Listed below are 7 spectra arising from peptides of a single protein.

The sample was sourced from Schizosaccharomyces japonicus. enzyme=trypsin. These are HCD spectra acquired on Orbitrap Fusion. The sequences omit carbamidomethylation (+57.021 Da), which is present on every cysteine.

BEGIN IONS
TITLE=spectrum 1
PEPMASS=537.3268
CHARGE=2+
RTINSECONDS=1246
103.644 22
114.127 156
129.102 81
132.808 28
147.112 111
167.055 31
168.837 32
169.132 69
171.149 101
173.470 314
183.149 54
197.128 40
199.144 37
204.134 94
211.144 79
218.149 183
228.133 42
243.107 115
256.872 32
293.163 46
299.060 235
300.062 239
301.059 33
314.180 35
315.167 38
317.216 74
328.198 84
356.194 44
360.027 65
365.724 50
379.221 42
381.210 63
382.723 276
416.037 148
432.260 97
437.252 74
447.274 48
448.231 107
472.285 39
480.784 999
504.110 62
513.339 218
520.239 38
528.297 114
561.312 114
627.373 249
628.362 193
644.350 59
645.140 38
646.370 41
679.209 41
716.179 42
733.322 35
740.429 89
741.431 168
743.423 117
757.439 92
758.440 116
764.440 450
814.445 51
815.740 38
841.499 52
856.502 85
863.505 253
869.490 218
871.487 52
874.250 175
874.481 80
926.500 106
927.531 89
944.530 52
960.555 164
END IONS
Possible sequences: {"IPVHNPVVAK": "confident, 99%"}
Fragment assignments: 129.102 y1-18; 147.112 y1; 169.132 internal PV-28; 171.149 internal VV-28; 183.149 a2; 197.128 internal PV; 199.144 internal VV; 211.144 b2; 218.149 y2; 317.216 y3; 379.221 b7^2; 382.723 y7^2; 432.260 y8^2; 447.274 b4; 448.231 internal PVHN; 480.784 y9^2; 513.339 y5; 561.312 b5; 627.373 y6; 644.350 internal PVHNPV; 757.439 b7; 764.440 y7; 856.502 b8; 863.505 y8; 927.531 b9; 960.555 y9

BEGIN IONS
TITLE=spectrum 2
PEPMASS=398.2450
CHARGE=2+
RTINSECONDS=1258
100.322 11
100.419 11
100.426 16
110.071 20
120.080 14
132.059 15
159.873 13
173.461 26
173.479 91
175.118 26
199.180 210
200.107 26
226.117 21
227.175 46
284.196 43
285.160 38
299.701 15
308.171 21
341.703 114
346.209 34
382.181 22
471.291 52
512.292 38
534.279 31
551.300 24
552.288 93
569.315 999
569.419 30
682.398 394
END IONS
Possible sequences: {"ILGIHSR": "probable, 95%"}
Fragment assignments: 110.071 immonium H; 175.118 y1; 199.180 a2; 227.175 b2; 284.196 b3; 285.160 y5^2; 308.171 internal GIH; 341.703 y6^2; 382.181 y3-17; 512.292 y4; 551.300 y5-18; 552.288 y5-17; 569.315 y5; 682.398 y6

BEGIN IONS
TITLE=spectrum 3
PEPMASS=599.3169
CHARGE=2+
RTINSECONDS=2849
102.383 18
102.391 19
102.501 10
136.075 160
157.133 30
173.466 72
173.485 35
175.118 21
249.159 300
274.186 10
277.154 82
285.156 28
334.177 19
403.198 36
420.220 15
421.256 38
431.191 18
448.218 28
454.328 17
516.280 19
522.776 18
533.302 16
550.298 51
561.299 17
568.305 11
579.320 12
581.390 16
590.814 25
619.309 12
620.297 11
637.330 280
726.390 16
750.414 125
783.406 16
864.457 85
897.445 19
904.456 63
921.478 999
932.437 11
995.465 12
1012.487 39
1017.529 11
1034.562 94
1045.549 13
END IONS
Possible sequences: {"YLGNLSEFVR": "confident, 99%"}
Fragment assignments: 136.075 immonium Y; 175.118 y1; 249.159 a2; 274.186 y2; 277.154 b2; 285.156 internal LGN; 334.177 b3; 421.256 y3; 431.191 b4-17; 448.218 b4; 550.298 y4; 561.299 b5; 620.297 y5-17; 637.330 y5; 750.414 y6; 864.457 y7; 904.456 y8-17; 921.478 y8; 1017.529 y9-17; 1034.562 y9

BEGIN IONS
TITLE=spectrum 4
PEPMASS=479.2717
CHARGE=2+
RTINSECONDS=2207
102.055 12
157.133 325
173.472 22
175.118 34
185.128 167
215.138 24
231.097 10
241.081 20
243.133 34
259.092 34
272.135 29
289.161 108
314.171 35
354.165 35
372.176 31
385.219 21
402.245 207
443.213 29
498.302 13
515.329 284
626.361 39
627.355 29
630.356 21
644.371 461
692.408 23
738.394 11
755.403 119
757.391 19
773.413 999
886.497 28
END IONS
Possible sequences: {"ALEELLNR": "confident, 99%"}
Fragment assignments: 102.055 immonium E; 157.133 a2; 175.118 y1; 185.128 b2; 215.138 internal LE-28; 231.097 internal EE-28; 241.081 internal EE-18; 243.133 internal LE; 259.092 internal EE; 272.135 y2-17; 289.161 y2; 314.171 b3; 354.165 internal LEE-18; 372.176 internal LEE; 385.219 y3-17; 402.245 y3; 443.213 b4; 498.302 y4-17; 515.329 y4; 626.361 y5-18; 644.371 y5; 755.403 y6-18; 773.413 y6; 886.497 y7

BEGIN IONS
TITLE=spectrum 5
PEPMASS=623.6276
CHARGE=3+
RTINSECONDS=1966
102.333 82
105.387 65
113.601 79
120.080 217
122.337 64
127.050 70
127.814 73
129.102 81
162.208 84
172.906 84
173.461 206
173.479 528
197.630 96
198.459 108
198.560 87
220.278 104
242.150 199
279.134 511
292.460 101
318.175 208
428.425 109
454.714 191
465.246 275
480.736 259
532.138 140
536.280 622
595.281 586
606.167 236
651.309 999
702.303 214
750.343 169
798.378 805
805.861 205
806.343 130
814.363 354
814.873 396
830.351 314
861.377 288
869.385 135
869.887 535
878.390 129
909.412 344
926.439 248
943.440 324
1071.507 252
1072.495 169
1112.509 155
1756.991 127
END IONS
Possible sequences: {"IQEKEEADQFDAFGNK": "confident, 99%"}
Fragment assignments: 120.080 immonium F; 129.102 y1-18; 242.150 b2; 318.175 y3; 454.714 y8-18^2; 465.246 y4; 536.280 y5; 651.309 y6; 798.378 y7; 805.861 y14-17^2; 814.363 y14^2; 869.385 y15-18^2; 869.887 y15-17^2; 878.390 y15^2; 909.412 y8-17; 926.439 y8; 943.440 b8; 1071.507 b9; 1112.509 y10

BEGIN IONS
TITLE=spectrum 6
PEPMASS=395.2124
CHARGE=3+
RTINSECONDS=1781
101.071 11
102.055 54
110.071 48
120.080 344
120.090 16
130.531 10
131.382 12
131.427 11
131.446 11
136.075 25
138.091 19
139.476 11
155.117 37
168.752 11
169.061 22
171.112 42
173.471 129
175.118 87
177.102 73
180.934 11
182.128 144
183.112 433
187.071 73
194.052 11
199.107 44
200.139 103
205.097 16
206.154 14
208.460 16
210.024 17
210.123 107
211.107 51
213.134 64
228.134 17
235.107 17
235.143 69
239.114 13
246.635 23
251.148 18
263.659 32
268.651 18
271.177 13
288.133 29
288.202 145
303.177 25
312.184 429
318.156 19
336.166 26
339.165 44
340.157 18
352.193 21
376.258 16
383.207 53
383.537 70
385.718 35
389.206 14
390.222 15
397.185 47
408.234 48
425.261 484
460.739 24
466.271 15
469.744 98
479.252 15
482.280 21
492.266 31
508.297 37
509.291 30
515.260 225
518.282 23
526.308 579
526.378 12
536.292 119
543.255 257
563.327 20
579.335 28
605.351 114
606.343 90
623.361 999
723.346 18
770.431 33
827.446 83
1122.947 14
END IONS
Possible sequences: {"QVEGFPTHLR": "confident, 99%"}
Fragment assignments: 101.071 a1; 102.055 immonium E; 110.071 immonium H; 120.080 immonium F; 169.061 internal EG-18; 171.112 internal PT-28; 175.118 y1; 177.102 internal GF-28; 187.071 internal EG; 199.107 internal PT; 200.139 a2; 205.097 internal GF; 210.123 b2-18; 211.107 b2-17; 213.134 y3^2; 228.134 b2; 239.114 internal TH; 251.148 internal HL; 263.659 y4^2; 271.177 y2-17; 288.202 y2; 303.177 y5-18^2; 312.184 y5^2; 318.156 internal PTH-18; 336.166 internal PTH; 339.165 b3-18; 385.718 y6^2; 389.206 precursor-18^3; 408.234 y3-17; 425.261 y3; 469.744 y8-18^2; 508.297 y4-18; 526.308 y4; 543.255 b5-18; 605.351 y5-18; 623.361 y5; 770.431 y6; 827.446 y7

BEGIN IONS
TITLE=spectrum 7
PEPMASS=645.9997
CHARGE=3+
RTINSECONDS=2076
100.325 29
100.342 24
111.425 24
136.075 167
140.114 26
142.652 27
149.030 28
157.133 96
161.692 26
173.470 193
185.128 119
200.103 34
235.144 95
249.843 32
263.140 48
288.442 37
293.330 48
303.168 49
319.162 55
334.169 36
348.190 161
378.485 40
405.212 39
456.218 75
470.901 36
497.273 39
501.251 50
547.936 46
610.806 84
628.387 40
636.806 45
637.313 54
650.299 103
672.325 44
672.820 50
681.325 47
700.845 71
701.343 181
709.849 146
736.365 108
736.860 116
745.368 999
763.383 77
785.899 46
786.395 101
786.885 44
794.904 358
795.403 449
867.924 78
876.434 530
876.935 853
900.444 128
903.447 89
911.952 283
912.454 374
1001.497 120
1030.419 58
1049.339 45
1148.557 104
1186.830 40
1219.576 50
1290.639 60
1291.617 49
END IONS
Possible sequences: {"IAYVAQAAFTHLGHHGDK": "confident, 99%"}
Fragment assignments: 136.075 immonium Y; 157.133 a2; 185.128 b2; 200.103 internal AQ; 235.144 internal YV-28; 263.140 internal YV; 319.162 y3; 348.190 b3; 405.212 internal AYVA; 456.218 y4; 501.251 y9^2; 636.806 y12-18^2; 637.313 y12-17^2; 650.299 y6; 700.845 y13-18^2; 701.343 y13-17^2; 709.849 y13^2; 736.365 y14-18^2; 736.860 y14-17^2; 745.368 y14^2; 763.383 y7; 785.899 y15-18^2; 786.395 y15-17^2; 794.904 y15^2; 795.403 y15^2 iso1; 867.924 y16-17^2; 876.434 y16^2; 876.935 y16^2 iso1; 900.444 y8; 903.447 y17-17^2; 911.952 y17^2; 912.454 y17^2 iso1; 1001.497 y9; 1148.557 y10; 1290.639 y12

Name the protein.
Elongation factor 3 (tef3, B6K119).

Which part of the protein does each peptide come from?
ALEELLNR (13-20), IPVHNPVVAK (359-368), QVEGFPTHLR (485-494), YLGNLSEFVR (628-637), IAYVAQAAFTHLGHHGDK (740-757), ILGIHSR (805-811), IQEKEEADQFDAFGNK (996-1011).

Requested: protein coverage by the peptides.
Covered residues: 79/1048 (8%).